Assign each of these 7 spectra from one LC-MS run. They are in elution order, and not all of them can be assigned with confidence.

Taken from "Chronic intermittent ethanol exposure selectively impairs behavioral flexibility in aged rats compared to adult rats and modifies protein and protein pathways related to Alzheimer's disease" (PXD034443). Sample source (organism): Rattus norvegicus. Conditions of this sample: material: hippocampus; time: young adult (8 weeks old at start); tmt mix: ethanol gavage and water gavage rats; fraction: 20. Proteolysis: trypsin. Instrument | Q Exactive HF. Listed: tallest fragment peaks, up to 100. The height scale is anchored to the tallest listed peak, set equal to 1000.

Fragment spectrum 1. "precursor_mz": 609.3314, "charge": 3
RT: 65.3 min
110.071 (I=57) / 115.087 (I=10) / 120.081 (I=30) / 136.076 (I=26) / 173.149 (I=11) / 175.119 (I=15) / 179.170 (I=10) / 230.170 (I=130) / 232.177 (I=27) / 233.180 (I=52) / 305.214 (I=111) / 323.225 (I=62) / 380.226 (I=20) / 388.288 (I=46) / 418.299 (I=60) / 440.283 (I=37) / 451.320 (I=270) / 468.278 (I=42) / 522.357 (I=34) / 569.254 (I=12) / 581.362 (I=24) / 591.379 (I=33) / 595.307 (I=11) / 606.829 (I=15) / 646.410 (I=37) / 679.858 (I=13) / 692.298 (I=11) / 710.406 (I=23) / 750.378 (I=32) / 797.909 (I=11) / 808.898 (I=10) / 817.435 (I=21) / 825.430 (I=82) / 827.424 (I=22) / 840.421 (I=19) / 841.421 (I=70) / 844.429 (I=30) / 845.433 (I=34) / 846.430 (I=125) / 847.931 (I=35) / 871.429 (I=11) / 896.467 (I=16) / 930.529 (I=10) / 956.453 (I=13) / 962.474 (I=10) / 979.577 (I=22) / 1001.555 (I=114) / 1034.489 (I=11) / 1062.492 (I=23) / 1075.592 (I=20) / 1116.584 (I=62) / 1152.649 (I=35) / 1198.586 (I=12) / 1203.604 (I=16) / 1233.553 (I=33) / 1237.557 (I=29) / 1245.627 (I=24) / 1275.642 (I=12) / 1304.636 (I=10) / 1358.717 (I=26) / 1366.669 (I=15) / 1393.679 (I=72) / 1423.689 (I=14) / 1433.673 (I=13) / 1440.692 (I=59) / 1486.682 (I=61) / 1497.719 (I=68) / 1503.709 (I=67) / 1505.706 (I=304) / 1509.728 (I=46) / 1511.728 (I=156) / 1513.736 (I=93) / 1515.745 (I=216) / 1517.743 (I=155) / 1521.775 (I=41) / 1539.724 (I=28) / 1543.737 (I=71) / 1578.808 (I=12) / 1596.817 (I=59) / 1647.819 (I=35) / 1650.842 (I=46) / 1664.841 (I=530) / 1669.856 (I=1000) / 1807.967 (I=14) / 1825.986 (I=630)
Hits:
1. [+304.2071]-YIEDAIGESAK[+304.2071] plus a sodium ion in place of a proton (+21.982 Da), site not determined (40%)
Matched peaks:
- 136.076: Imm-Y
- 305.214: whole tag
- 440.283: a(1)
- 451.320: y(1)
- 468.278: b(1)
- 522.357: y(2)
- 581.362: b(2)
- 591.379: y(3)-H2O
- 679.858: y(10)++
- 710.406: b(3)
- 817.435: y(5)
- 825.430: b(4)
- 896.467: b(5)
- 1001.555: y(7)
- 1116.584: y(8)
- 1245.627: y(9)
- 1304.636: b(9)
- 1358.717: y(10)
- 1825.986: precursor

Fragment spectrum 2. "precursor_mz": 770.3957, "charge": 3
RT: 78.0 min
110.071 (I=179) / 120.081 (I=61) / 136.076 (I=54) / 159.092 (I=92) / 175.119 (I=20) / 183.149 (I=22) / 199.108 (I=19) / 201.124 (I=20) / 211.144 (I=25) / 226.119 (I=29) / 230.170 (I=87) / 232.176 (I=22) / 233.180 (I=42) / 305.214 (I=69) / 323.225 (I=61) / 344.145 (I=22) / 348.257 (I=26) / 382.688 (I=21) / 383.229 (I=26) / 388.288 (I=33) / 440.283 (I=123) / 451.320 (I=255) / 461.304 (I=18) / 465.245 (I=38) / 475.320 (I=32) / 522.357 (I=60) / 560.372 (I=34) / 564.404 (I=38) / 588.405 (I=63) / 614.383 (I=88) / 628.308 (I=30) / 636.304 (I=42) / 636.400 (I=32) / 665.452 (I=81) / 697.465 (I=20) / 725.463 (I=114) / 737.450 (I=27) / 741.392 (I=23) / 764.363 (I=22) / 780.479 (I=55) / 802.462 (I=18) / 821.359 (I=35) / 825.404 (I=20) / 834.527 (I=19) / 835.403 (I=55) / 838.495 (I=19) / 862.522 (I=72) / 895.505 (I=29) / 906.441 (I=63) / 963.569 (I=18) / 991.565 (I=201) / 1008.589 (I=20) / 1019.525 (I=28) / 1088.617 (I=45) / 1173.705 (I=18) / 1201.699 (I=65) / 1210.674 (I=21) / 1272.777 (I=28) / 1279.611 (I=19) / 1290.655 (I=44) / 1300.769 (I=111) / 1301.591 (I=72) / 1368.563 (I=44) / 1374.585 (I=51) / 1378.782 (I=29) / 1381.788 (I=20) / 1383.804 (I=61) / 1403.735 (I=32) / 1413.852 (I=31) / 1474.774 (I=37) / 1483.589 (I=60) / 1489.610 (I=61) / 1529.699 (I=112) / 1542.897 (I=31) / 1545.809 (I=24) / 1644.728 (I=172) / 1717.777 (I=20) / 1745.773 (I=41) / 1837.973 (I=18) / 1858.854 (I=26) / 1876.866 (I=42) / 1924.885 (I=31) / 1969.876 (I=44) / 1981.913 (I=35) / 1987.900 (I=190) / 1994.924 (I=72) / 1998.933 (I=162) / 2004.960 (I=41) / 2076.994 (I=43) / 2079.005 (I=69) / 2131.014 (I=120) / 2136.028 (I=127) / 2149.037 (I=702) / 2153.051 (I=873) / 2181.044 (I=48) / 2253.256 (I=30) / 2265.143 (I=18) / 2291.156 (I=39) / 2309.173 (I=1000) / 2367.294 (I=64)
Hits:
1. [+304.2071]-C[+57.0215]GNQAAIMELDDTLK[+304.2071] with a sodium ion in place of a proton (+21.982 Da); the site is not settled (90%)
Matched peaks:
- 305.214: whole tag
- 451.320: y(1)
- 465.245: b(1)
- 564.404: y(2)
- 636.304: b(3)
- 665.452: y(3)
- 764.363: b(4)
- 780.479: y(4)
- 835.403: b(5)
- 895.505: y(5)
- 906.441: b(6)
- 991.565: y(6)-NH3
- 1008.589: y(6)
- 1019.525: b(7)
- 1290.655: y(8)
- 1301.591: b(9)
- 1403.735: y(9)
- 1474.774: y(10)
- 1529.699: b(11)
- 1545.809: y(11)
- 1644.728: b(12)
- 1717.777: a(13)
- 1745.773: b(13)
- 1858.854: b(14)
- 2309.173: precursor

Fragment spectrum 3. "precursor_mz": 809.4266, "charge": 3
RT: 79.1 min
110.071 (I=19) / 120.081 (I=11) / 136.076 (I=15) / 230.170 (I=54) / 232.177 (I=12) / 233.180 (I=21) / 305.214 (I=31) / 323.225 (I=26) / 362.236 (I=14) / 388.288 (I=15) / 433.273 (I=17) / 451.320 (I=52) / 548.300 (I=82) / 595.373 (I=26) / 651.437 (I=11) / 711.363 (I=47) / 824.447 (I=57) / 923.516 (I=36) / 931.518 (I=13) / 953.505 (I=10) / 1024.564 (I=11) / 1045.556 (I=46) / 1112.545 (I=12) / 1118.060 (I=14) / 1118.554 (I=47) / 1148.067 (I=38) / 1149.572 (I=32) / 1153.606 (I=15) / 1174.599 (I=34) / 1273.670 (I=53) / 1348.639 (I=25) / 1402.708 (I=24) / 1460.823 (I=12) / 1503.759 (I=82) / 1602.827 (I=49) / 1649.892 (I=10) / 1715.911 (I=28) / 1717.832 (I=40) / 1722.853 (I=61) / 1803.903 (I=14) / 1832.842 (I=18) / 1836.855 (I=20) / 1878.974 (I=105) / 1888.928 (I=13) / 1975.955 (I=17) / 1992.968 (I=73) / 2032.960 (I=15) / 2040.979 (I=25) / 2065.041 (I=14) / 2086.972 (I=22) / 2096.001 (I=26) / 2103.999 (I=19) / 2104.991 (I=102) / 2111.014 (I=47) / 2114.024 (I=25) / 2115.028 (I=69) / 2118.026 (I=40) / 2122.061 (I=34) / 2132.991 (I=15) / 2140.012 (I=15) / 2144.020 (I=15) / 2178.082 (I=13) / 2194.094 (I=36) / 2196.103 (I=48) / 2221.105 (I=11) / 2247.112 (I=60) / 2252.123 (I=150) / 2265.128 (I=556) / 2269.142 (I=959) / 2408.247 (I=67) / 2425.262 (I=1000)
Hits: unassigned

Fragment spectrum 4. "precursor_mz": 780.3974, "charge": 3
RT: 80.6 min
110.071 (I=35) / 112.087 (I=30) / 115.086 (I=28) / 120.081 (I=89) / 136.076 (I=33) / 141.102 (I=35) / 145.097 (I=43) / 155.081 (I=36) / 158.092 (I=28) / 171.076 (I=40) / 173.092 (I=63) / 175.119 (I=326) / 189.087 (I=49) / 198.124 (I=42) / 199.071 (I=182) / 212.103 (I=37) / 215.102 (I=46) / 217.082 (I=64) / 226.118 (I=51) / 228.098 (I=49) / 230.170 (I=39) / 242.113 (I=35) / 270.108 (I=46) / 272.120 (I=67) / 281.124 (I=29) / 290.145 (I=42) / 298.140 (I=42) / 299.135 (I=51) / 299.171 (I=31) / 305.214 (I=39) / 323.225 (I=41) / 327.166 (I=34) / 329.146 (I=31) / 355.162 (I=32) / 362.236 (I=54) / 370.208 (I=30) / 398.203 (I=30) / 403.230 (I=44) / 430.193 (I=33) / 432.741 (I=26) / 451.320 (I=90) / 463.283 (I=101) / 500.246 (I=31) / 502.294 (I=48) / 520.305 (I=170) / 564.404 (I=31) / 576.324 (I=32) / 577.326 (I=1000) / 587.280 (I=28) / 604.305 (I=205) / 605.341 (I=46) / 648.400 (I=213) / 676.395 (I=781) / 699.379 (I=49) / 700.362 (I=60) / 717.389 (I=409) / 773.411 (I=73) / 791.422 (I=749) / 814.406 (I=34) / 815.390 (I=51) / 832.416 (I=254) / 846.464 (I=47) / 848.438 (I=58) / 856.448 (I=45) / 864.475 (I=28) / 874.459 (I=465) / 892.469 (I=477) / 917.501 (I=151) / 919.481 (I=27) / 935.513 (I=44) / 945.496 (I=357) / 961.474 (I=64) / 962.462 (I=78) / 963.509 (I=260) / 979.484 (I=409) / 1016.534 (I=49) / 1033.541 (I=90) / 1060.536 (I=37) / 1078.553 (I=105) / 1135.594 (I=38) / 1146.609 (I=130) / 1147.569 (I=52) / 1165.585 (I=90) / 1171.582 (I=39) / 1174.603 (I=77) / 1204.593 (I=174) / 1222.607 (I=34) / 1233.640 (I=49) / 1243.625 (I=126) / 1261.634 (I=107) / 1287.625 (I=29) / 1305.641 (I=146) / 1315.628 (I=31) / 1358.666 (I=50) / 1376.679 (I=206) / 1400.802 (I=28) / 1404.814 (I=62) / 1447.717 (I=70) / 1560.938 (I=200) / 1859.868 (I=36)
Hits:
1. [+304.2071]-GTGGVDTAATGS[-18.0106]VFDISNLDR (45%)
2. [+304.2071]-GTGGVDTAAT[-18.0106]GSVFDISNLDR (35%)
Same sequence; the site is what is uncertain.
Matched peaks, taking the likeliest candidate:
- 112.087: Imm-R-NH3
- 120.081: Imm-F
- 145.097: internal TA-CO
- 155.081: internal TA-H2O
- 158.092: y(1)-NH3
- 173.092: internal TA
- 175.119: y(1)
- 189.087: internal DT-CO
- 199.071: internal DT-H2O
- 215.102: internal VD
- 217.082: internal DT
- 226.118: internal GS[-18.0106]V
- 228.098: internal TGS[-18.0106]
- 290.145: y(2)
- 299.135: internal ATGS[-18.0106]
- 305.214: whole tag
- 327.166: internal TGS[-18.0106]V
- 329.146: internal GGVD
- 362.236: b(1)
- 403.230: y(3)
- 430.193: internal DISN
- 463.283: b(2)
- 500.246: y(4)-NH3
- 502.294: b(3)-H2O
- 520.305: b(3)
- 577.326: b(4)
- 587.280: y(5)-NH3
- 604.305: y(5)
- 648.400: a(5)
- 676.395: b(5)
- 699.379: y(6)-H2O
- 700.362: y(6)-NH3
- 717.389: y(6)
- 773.411: b(6)-H2O
- 791.422: b(6)
- 814.406: y(7)-H2O
- 815.390: y(7)-NH3
- 832.416: y(7)
- 864.475: a(7)
- 874.459: b(7)-H2O
- 892.469: b(7)
- 935.513: a(8)
- 945.496: b(8)-H2O
- 961.474: y(8)-H2O
- 962.462: y(8)-NH3
- 963.509: b(8)
- 979.484: y(8)
- 1016.534: b(9)-H2O
- 1060.536: y(9)-H2O
- 1078.553: y(9)
- 1135.594: b(10)
- 1147.569: y(10)
- 1174.603: b(11)-H2O
- 1204.593: y(11)
- 1233.640: a(12)
- 1243.625: b(12)-H2O
- 1261.634: b(12)
- 1287.625: y(12)-H2O
- 1305.641: y(12)
- 1358.666: y(13)-H2O
- 1376.679: y(13)
- 1447.717: y(14)
- 1859.868: y(19)-NH3

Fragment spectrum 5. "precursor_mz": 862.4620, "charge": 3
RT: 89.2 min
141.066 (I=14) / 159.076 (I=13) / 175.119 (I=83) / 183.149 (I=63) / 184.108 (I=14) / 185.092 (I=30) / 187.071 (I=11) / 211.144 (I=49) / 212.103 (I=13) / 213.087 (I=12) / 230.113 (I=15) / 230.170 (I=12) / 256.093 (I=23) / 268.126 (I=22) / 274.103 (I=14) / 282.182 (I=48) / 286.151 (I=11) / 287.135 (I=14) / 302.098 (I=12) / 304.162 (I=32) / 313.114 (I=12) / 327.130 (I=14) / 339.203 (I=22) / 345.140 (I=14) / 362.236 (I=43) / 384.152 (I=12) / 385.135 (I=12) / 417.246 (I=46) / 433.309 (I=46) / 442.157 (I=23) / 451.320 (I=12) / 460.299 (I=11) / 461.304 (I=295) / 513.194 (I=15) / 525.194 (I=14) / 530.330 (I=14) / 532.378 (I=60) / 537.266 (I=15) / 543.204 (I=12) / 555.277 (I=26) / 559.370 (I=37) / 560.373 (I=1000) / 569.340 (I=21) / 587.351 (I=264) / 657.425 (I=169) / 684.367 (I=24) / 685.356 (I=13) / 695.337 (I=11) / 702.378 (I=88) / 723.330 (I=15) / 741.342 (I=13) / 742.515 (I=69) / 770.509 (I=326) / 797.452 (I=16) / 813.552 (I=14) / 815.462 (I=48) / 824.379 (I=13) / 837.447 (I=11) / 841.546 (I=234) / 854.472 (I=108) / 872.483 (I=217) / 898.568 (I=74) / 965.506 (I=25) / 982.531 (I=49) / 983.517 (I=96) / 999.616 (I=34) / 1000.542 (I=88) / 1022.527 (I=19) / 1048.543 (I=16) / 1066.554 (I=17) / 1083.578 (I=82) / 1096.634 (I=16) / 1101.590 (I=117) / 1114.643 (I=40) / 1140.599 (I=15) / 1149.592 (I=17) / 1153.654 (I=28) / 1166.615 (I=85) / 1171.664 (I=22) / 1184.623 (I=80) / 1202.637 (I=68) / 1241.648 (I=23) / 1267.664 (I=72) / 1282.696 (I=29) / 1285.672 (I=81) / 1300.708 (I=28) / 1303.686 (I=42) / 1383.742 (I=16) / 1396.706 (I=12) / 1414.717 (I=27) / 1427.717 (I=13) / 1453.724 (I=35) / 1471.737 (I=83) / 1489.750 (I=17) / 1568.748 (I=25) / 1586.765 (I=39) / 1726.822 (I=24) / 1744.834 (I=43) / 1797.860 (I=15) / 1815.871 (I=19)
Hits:
1. [+304.2071]-GVVPLAGTDGETTT[-18.0106]QGLDGLLER (45%)
2. [+304.2071]-GVVPLAGTDGET[-18.0106]TTQGLDGLLER (25%)
3. [+304.2071]-GVVPLAGTDGETT[-18.0106]TQGLDGLLER (15%)
Same sequence; the site is what is uncertain.
Protein: Fructose-bisphosphate aldolase C (Aldoc, P09117) | Residues: 112-134
Matched peaks, taking the likeliest candidate:
- 141.066: internal GT-H2O
- 159.076: internal GT
- 175.119: y(1)
- 183.149: internal PL-CO
- 184.108: internal T[-18.0106]Q-CO
- 185.092: internal TT[-18.0106]
- 187.071: internal GE
- 211.144: internal PL
- 212.103: internal T[-18.0106]Q
- 230.113: internal AGT
- 256.093: internal GTD-H2O
- 274.103: internal GTD
- 282.182: internal PLA
- 286.151: y(2)-H2O
- 287.135: y(2)-NH3
- 302.098: internal DGE
- 304.162: y(2)
- 339.203: internal PLAG
- 345.140: internal AGTD
- 362.236: b(1)
- 417.246: y(3)
- 433.309: a(2)
- 461.304: b(2)
- 530.330: y(4)
- 532.378: a(3)
- 555.277: internal PLAGTD
- 560.373: b(3)
- 569.340: y(5)-H2O
- 587.351: y(5)
- 657.425: b(4)
- 684.367: y(6)-H2O
- 685.356: y(6)-NH3
- 702.378: y(6)
- 742.515: a(5)
- 770.509: b(5)
- 797.452: y(7)-H2O
- 813.552: a(6)
- 815.462: y(7)
- 841.546: b(6)
- 854.472: y(8)-H2O
- 872.483: y(8)
- 898.568: b(7)
- 982.531: y(9)-H2O
- 983.517: y(9)-NH3
- 999.616: b(8)
- 1000.542: y(9)
- 1066.554: y(10)-NH3
- 1083.578: y(10)
- 1096.634: b(9)-H2O
- 1114.643: b(9)
- 1153.654: b(10)-H2O
- 1166.615: y(11)-H2O
- 1171.664: b(10)
- 1184.623: y(11)
- 1267.664: y(12)-H2O
- 1282.696: b(11)-H2O
- 1285.672: y(12)
- 1300.708: b(11)
- 1383.742: b(12)-H2O
- 1396.706: y(13)-H2O
- 1414.717: y(13)
- 1453.724: y(14)-H2O
- 1471.737: y(14)
- 1568.748: y(15)-H2O
- 1586.765: y(15)
- 1726.822: y(17)-H2O
- 1744.834: y(17)
- 1797.860: y(18)-H2O
- 1815.871: y(18)

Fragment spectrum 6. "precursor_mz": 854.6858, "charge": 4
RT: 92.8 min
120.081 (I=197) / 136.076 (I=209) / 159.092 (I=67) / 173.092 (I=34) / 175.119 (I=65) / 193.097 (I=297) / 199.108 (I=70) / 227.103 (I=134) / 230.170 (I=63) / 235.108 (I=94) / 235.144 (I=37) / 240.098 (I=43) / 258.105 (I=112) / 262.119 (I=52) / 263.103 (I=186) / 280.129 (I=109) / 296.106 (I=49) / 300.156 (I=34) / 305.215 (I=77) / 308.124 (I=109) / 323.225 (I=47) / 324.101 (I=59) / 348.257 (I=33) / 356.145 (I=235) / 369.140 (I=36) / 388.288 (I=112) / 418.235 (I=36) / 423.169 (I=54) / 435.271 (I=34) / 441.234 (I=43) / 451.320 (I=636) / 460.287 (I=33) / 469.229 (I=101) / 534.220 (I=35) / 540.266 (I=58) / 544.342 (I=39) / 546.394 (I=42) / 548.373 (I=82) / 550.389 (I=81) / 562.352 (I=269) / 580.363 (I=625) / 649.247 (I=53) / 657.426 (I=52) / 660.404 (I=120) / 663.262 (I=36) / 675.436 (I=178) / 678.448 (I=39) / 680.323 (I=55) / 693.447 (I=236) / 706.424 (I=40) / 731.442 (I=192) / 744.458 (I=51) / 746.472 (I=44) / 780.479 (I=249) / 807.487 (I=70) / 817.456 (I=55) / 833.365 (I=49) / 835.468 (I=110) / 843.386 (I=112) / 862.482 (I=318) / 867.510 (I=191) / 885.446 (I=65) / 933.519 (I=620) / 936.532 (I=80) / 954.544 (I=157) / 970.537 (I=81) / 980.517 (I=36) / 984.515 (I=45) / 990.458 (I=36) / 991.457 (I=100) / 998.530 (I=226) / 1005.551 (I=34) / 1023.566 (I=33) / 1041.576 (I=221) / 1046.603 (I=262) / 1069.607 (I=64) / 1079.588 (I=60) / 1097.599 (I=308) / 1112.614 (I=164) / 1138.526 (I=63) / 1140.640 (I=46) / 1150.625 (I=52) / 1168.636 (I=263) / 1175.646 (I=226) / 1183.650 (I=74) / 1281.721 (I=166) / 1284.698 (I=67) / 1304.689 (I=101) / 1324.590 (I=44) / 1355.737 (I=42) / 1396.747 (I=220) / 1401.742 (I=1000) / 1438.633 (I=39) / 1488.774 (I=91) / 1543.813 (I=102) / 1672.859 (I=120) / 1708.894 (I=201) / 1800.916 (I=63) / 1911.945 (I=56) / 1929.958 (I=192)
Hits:
1. EK[+304.2071]LC[+57.0215]YVALDFEQEMATAASSSSLEK[+304.2071] (99%)
Molecular formula: C136[13C]14H241N31[15N]4O50S2
Matched peaks:
- 120.081: Imm-F
- 136.076: Imm-Y
- 173.092: internal AT
- 235.108: internal DF-CO
- 263.103: internal DF
- 296.106: internal C[+57.0215]Y-CO
- 300.156: internal ALD
- 305.215: whole tag
- 324.101: internal C[+57.0215]Y
- 418.235: b(4)++
- 423.169: internal C[+57.0215]YV
- 451.320: y(1)
- 534.220: internal FEQE
- 544.342: b(2)-H2O
- 546.394: internal K[+304.2071]L
- 562.352: b(2)
- 580.363: y(2)
- 657.426: b(3)-H2O
- 675.436: b(3)
- 693.447: y(3)
- 706.424: internal K[+304.2071]LC[+57.0215]
- 780.479: y(4)
- 817.456: b(4)-H2O
- 835.468: b(4)
- 867.510: y(5)
- 936.532: y(6)-H2O
- 954.544: y(6)
- 970.537: a(5)
- 980.517: b(5)-H2O
- 998.530: b(5)
- 1023.566: y(7)-H2O
- 1041.576: y(7)
- 1069.607: a(6)
- 1079.588: b(6)-H2O
- 1097.599: b(6)
- 1112.614: y(8)
- 1140.640: a(7)
- 1150.625: b(7)-H2O
- 1168.636: b(7)
- 1183.650: y(9)
- 1281.721: b(8)
- 1284.698: y(10)
- 1355.737: y(11)
- 1396.747: b(9)
- 1543.813: b(10)
- 1672.859: b(11)
- 1800.916: b(12)
- 1911.945: b(13)-H2O
- 1929.958: b(13)

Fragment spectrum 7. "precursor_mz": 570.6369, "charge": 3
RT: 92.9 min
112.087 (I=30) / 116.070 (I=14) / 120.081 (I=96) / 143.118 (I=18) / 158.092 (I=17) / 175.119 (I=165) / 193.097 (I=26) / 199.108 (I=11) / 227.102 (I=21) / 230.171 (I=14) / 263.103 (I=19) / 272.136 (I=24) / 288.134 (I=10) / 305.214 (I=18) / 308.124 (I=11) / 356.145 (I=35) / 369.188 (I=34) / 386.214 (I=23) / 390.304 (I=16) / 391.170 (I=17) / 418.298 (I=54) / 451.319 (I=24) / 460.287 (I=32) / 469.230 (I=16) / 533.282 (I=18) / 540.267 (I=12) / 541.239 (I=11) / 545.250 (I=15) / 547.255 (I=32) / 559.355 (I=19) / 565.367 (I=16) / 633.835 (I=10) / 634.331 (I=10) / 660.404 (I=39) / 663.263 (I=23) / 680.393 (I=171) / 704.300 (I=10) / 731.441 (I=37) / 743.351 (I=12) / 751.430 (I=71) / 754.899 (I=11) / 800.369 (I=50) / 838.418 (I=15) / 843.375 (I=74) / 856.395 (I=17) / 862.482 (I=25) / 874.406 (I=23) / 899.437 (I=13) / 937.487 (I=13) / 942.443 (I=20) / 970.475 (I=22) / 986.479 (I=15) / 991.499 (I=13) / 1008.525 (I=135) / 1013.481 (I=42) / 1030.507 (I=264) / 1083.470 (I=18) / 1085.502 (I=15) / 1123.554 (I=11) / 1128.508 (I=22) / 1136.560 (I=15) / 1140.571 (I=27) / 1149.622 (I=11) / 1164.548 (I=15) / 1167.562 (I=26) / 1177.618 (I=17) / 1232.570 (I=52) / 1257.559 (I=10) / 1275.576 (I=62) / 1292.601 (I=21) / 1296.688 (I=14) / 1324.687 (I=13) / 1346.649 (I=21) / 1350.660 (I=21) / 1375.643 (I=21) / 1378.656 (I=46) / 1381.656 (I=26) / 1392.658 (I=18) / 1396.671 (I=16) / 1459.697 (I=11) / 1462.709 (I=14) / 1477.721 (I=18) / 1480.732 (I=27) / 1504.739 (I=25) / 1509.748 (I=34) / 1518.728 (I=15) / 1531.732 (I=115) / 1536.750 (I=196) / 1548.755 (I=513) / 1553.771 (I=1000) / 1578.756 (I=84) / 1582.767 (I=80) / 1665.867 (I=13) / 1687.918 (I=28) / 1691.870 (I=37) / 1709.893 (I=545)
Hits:
1. [+304.2071]-IFDAVGFTFPNR with a sodium ion in place of a proton (+21.982 Da) (unlocalised) (90%)
Protein: Neurochondrin (Ncdn, O35095) | Residues: 76-87
Matched peaks:
- 112.087: Imm-R-NH3
- 120.081: Imm-F
- 158.092: y(1)-NH3
- 175.119: y(1)
- 272.136: y(2)-NH3
- 305.214: whole tag
- 369.188: y(3)-NH3
- 386.214: y(3)
- 390.304: a(1)
- 418.298: b(1)
- 533.282: y(4)
- 565.367: b(2)
- 634.331: y(5)
- 838.418: y(7)
- 937.487: y(8)
- 991.499: y(9)-NH3
- 1008.525: y(9)
- 1128.508: y(10)-NH3
- 1149.622: a(8)
- 1177.618: b(8)
- 1275.576: y(11)-NH3
- 1292.601: y(11)
- 1296.688: a(9)
- 1324.687: b(9)
- 1709.893: precursor